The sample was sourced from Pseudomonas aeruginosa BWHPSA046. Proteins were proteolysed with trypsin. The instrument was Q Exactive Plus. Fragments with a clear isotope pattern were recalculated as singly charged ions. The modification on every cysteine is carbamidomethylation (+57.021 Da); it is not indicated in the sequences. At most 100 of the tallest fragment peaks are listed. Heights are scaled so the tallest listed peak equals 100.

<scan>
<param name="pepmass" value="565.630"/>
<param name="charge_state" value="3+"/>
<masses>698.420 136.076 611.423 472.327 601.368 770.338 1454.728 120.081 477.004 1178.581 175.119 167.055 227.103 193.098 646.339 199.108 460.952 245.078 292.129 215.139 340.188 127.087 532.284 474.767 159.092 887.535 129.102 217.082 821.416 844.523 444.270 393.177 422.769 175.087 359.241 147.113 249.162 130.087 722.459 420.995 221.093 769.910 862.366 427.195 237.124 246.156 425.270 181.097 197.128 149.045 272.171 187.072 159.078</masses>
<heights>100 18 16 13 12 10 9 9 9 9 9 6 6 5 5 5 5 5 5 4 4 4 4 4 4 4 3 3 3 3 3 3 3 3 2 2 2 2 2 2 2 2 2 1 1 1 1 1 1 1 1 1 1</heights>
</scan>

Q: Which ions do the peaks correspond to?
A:
m/z 175.119: y1+
m/z 246.156: y2+
m/z 359.241: y3+
m/z 472.327: y4+
m/z 601.368: y5+
m/z 698.420: y6+
m/z 292.129: b2+
m/z 393.177: b3+
m/z 770.338: b6+
m/z 159.078: internal-DA-CO
m/z 187.072: internal-DA
m/z 197.128: internal-VP
m/z 199.108: internal-PE-CO
m/z 227.103: internal-PE
m/z 340.188: internal-PEL
m/z 136.076: imm(Y)

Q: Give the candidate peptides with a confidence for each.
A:
* YQTYVDAGVPELLAR, probability 0.99

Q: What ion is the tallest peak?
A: m/z 698.420 represents y6+, namely the last 6 residues (PELLAR), charge 1+.

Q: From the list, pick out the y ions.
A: y1, y2, y3, y4, y5 and y6.

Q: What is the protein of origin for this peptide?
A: NAD-specific glutamate dehydrogenase (gdhB, Q9HZE0), residues 1459 to 1473.

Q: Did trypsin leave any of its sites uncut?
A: There are none.